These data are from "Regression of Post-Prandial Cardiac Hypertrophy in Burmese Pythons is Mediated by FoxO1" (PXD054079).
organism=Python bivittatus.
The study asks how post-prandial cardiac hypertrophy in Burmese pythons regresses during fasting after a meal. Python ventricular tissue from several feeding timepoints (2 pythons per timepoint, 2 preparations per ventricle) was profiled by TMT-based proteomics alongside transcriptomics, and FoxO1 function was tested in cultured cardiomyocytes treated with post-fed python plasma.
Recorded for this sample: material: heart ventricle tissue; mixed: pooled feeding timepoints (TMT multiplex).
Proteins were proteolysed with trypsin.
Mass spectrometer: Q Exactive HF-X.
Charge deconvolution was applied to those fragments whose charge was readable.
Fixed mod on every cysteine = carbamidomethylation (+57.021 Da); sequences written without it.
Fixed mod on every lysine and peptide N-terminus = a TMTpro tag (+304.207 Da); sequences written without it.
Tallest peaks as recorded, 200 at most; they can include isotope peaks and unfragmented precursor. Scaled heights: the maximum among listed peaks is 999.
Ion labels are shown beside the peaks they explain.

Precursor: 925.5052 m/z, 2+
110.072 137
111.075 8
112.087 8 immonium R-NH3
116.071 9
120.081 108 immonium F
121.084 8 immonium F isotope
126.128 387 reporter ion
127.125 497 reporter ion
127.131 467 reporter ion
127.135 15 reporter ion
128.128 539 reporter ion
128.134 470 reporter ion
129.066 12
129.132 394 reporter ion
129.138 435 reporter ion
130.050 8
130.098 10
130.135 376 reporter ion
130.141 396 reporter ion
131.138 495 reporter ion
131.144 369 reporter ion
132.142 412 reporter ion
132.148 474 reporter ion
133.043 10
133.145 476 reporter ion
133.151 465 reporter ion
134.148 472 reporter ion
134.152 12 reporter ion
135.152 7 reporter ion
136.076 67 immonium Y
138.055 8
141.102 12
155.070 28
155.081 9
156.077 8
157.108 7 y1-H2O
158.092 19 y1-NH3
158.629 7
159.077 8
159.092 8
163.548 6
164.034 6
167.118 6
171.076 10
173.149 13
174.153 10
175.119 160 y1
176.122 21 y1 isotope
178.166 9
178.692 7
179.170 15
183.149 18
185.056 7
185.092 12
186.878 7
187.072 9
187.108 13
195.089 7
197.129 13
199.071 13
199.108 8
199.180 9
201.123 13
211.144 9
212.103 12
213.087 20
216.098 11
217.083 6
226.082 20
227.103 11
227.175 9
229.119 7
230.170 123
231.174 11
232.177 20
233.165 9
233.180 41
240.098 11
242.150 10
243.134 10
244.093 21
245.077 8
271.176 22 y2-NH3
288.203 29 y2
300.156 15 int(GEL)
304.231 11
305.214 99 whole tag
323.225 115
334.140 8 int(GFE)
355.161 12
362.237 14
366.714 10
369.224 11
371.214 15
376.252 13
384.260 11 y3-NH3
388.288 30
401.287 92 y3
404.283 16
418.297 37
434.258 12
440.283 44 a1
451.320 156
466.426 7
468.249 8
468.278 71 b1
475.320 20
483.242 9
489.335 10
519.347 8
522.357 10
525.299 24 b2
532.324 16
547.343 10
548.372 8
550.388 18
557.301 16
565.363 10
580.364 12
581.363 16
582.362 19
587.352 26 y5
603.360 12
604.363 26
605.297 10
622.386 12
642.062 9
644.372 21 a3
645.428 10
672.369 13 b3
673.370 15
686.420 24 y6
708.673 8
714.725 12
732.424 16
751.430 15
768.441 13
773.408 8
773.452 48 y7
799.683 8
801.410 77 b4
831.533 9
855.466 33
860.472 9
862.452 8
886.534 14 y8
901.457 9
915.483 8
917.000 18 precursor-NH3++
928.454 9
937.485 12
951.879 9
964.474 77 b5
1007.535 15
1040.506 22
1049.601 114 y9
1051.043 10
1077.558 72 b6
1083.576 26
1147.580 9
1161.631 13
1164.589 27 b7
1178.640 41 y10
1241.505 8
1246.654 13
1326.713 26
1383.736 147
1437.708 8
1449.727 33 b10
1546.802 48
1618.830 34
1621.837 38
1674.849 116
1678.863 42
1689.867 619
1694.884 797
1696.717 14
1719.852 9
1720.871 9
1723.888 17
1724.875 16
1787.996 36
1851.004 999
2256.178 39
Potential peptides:
  YGFEYISVGELLR 99%
Monoisotopic mass: 1848.9946 Da; Intensity explained: 64%; Source protein: Adenylate kinase isoenzyme 5 (AK5, A0A9F2WC08); Precursor neutral mass: 1848.996 Da; Order not fixed by the main ion series: G9-E10